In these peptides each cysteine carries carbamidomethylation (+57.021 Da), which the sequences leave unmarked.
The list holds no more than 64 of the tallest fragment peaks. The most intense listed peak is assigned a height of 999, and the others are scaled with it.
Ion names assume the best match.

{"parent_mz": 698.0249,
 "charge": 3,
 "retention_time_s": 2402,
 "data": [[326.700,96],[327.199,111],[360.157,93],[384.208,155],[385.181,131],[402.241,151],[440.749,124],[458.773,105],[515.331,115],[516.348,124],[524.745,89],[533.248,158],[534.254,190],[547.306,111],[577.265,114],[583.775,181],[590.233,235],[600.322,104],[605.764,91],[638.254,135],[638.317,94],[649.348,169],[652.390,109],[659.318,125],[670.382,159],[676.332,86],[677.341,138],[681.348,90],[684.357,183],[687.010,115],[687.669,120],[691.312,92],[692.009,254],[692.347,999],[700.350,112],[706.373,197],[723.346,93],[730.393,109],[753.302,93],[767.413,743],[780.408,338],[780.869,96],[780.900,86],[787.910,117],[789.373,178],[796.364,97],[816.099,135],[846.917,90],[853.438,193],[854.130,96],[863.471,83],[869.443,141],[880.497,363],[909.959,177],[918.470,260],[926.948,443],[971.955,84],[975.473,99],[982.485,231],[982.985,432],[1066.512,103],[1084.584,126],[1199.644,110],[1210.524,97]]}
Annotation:
402.241	y3 +QVR
515.331	y4 +I
652.390	y5 +H
326.700	y5^2
767.413	y6 +D
384.208	y6^2
880.497	y7 +I
440.749	y7^2
1084.584	y9 +GF
649.348	y11^2 +VN
706.373	y12^2 +N
853.438	y14^2 +FF
982.485	y16^2 +EE
534.254	b4
533.248	b9^2
789.373	b13^2
909.959	b15^2 +IQ
863.471	y7-NH3
524.745	b9-NH3^2
780.869	b13-NH3^2
692.009	p-H2O^3
692.347	p-NH3^3
385.181	int(NVNG)
982.985	y16^2+i
Peptide: KEEFFNVNGFIDHIQVR
Confidence: high
PTMs: none | Monoisotopic mass: 2091.0538 Da | Mass error: -0.4 ppm | Share of listed intensity explained: 51% | Backbone bonds with an ion: 13 of 16 | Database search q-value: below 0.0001 | Observed mass: 2091.053 Da | Residues the ladder does not order: V7-N8, V16-R17

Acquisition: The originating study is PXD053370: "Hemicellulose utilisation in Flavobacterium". Source organism: Flavobacterium sp. F52. Recorded for this sample: strain: DSM2064 (UW101); material: whole cells; medium: minimal A medium with glucose. Enzyme used for proteolysis: trypsin. These spectra were measured on Orbitrap Fusion.